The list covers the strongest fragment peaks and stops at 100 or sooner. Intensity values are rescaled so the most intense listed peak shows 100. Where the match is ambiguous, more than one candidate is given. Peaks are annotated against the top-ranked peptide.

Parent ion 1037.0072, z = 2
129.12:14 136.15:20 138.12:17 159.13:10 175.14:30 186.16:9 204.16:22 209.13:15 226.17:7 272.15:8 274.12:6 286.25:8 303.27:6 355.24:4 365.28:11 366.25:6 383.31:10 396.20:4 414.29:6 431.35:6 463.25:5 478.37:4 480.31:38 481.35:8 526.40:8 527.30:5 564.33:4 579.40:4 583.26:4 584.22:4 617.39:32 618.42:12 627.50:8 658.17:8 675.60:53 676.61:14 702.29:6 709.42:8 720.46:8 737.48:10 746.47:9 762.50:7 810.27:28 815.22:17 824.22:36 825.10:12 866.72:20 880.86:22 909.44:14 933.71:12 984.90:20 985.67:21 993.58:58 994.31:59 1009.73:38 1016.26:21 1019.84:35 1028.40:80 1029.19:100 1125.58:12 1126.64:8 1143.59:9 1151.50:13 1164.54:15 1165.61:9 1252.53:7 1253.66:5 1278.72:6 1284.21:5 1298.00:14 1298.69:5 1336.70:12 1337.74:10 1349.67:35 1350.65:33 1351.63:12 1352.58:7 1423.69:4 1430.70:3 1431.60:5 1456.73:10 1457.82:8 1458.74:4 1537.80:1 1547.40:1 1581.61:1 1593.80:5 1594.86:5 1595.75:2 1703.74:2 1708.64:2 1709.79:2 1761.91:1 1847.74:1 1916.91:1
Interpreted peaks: 136.15 -> immonium Y, 159.13 -> immonium W, 175.14 -> y1, 209.13 -> b2, 286.25 -> y2-NH3, 303.27 -> y2, 365.28 -> b3, 414.29 -> y3-NH3, 431.35 -> y3, 463.25 -> b4-NH3, 480.31 -> b4, 481.35 -> b4 iso1, 526.40 -> b9 2+, 617.39 -> y4, 618.42 -> y4 iso1, 709.42 -> a7, 720.46 -> b7-NH3, 737.48 -> b7, 746.47 -> y5, 909.44 -> y6, 1028.40 -> p-H2O 2+, 1164.54 -> b10, 1165.61 -> b10 iso1, 1336.70 -> y9, 1337.74 -> y9 iso1, 1456.73 -> b12, 1457.82 -> b12 iso1, 1593.80 -> y12, 1594.86 -> y12 iso1
First choice: AHRDGTVWQLYEWQQR, 99%
PTMs: none; Bonds covered: 11 of 15; Protein match: Pleckstrin homology domain-containing family A member 7 (Plekha7, Q3UIL6); Position in protein: 511-526; Organism: Mus musculus; Precursor neutral mass: 2072.000 Da; Stretches of unproven order: A1-H2, G5-V7, W8-Q9

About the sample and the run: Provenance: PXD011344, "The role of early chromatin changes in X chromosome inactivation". organism=Mus musculus. Peptides were produced with trypsin as the protease. Instrument used: Orbitrap Fusion. Fragmentation used: HCD. MS2 resolution: low (0.5 m/z tolerance).